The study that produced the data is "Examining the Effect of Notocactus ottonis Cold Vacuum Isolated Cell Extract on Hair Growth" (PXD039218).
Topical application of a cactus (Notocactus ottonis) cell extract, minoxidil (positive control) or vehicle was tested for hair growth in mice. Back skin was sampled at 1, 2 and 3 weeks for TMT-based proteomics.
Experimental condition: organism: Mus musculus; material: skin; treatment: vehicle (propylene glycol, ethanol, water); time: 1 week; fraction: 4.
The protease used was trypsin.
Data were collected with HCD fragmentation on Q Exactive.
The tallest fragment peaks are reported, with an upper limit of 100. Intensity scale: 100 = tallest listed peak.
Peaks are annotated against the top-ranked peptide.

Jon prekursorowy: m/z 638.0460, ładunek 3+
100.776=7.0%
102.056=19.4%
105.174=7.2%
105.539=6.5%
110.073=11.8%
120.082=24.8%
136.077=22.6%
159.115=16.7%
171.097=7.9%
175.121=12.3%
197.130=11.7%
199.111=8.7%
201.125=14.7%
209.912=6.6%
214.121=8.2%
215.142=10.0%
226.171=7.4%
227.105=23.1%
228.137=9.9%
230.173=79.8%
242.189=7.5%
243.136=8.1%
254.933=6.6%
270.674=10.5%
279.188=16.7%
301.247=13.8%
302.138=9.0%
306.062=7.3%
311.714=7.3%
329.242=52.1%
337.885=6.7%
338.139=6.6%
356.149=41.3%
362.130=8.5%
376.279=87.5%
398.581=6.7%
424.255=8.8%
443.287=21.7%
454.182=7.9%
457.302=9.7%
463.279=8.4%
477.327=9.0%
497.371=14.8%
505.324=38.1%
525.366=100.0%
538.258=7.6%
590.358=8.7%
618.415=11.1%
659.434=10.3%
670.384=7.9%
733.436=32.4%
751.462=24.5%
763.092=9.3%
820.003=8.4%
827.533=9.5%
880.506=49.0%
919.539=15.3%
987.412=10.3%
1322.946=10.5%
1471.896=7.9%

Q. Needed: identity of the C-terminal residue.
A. Lysine [K].

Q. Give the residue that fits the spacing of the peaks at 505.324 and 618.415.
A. Spacing 113.091 -> leucine or isoleucine (L/I), residue mass 113.084.

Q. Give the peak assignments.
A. immonium E at 102.056; internal PV at 197.130; internal PE-28 at 199.111; internal IS at 201.125; internal EI-28 at 215.142; internal PE at 227.105; cleaved tag at 230.173; internal EI at 243.136; a1 at 301.247; internal SVD at 302.138; b1 at 329.242; internal PEE-18 at 338.139; internal PEE at 356.149; y1 at 376.279; a3 at 497.371; y2 at 505.324; b3 at 525.366; y3 at 618.415; y4 at 733.436; b5 at 751.462; b6 at 880.506; y6 at 919.539

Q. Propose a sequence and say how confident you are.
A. [+229.1629]-VPVPEEISVDLEK[+229.1629] (confidence 99%)